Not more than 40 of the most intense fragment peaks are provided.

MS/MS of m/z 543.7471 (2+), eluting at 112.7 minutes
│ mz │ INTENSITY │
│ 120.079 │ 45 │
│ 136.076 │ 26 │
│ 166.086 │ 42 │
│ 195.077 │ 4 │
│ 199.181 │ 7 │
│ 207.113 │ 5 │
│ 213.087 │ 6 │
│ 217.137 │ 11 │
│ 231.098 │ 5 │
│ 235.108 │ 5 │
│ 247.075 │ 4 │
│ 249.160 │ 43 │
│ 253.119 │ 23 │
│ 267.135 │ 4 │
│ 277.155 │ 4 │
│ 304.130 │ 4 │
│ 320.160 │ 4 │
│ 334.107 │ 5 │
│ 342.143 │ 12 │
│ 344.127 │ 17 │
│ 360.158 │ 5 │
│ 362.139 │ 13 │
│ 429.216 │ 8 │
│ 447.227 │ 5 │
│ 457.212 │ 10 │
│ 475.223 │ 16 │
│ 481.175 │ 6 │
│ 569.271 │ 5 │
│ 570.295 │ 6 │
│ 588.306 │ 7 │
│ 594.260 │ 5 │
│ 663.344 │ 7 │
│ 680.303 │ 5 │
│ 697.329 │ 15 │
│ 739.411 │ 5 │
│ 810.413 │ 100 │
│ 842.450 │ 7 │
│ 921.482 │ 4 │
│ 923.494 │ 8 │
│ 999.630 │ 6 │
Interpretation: ETMIIMDSF [near certain, 99%]
Theoretical neutral mass: 1085.4773 Da
Share of listed intensity explained: 42%
Backbone bonds with an ion: 6 of 8
Protein: COP9 signalosome complex subunit 5 (COPS5, Q92905)
Precursor neutral mass: 1085.480 Da
Identified fragments:
m/z 166.086: y1
m/z 253.119: y2
m/z 231.098: b2
m/z 362.139: b3
m/z 475.223: b4
m/z 588.306: b5
m/z 235.108: y2-H2O
m/z 481.175: y4-H2O
m/z 594.260: y5-H2O
m/z 213.087: b2-H2O
m/z 344.127: b3-H2O
m/z 457.212: b4-H2O
m/z 570.295: b5-H2O
m/z 447.227: a4
m/z 334.107: MDS internal
m/z 360.158: IMD internal
m/z 120.079: imm(F)

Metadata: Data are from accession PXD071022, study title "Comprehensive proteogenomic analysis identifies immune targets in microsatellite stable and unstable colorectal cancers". The specimen is from Homo sapiens. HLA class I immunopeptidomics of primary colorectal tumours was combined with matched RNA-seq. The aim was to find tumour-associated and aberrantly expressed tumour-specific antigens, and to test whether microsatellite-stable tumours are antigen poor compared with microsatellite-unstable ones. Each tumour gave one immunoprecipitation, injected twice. Peptides analyzed as is, no protease digest. The instrument in this experiment was Orbitrap Ascend.